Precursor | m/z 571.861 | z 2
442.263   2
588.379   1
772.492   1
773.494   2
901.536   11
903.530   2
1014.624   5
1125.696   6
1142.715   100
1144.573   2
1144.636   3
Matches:
- KIEALK[hydroxyisobutyryl]NLK (confidence 35%)
- KIEALKNLK[hydroxyisobutyryl] (confidence 5%)
- something unlisted (confidence 60%)
Assignments, taking the likeliest candidate: {"precursor": 1142.715, "y7": 901.536, "y8": 1014.624, "b4": 442.263, "y6": 772.492, "y4": 588.379}

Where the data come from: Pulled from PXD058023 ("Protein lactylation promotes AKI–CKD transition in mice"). Sample: Mus musculus. The sample: material: kidney. Peptides were produced with trypsin as the protease. The mass spectrometer was timsTOF Pro. These are deconvoluted peaks, so an ion of higher charge, the precursor included, can appear at its 1+ m/z.